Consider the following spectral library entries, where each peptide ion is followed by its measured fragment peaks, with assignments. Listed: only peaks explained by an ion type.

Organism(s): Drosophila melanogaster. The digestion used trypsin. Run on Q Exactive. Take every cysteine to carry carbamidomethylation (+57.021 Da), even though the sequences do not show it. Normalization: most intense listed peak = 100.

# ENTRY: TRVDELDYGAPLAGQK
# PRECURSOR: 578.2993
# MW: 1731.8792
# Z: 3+
Peak m/z, Intensity [%], annotation
101.071, 7.6, imm Q
129.102, 13.8, y1-H2O
130.086, 5.7, y1-NH3
136.076, 81.4, imm Y
147.112, 12.5, y1
183.149, 9.1, int. PL-CO
211.144, 4.2, int. PL
221.092, 6.1, int. YG
332.193, 9.6, y3
336.117, 3.4, int. DYG
403.229, 17.8, y4
467.262, 3.7, int. PLAGQ
472.254, 14.1, b4
516.313, 8.1, y5
601.291, 28.8, b5
613.367, 100.0, y6
714.373, 11.7, b6
741.423, 33.9, y8
829.403, 87.5, b7
1049.500, 18.8, b9
1120.511, 6.4, b10
$$$$
Estimated probability: 99%